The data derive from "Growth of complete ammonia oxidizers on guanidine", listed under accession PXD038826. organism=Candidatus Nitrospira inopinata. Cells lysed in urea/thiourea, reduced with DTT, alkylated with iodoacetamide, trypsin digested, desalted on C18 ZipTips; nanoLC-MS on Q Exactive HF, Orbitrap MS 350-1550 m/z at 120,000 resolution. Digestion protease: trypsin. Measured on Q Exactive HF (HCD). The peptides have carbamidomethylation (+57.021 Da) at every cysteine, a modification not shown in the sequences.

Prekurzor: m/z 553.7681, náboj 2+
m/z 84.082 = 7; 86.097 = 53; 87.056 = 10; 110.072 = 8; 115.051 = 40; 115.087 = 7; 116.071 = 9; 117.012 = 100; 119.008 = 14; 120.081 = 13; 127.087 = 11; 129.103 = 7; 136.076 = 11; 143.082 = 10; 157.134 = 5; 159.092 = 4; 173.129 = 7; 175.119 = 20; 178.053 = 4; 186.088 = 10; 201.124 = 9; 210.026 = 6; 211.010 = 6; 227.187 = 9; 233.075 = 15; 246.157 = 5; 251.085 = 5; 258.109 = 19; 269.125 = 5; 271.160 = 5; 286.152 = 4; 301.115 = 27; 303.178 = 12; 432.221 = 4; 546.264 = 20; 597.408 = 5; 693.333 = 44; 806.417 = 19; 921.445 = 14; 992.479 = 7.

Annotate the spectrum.
immonium L/I at 86.10 | a1+ at 87.06 | b1+ at 115.05 | immonium F at 120.08 | y1+ at 175.12 | b2+ at 186.09 | y2+ at 246.16 | int EGA at 258.11 | y3-NH3+ at 286.15 | b3+ at 301.12 | y3+ at 303.18 | y4+ at 432.22 | y5+ at 546.26 | y6+ at 693.33 | y7+ at 806.42 | y8+ at 921.45 | y9+ at 992.48

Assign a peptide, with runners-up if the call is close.
[+43.0058]-AADLFNEGAR
Chance of being right: 0.85

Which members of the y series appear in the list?
y1, y2, y3, y4, y5, y6, y7, y8 and y9.

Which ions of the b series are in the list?
b1, b2 and b3.

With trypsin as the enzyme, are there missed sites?
No missed sites.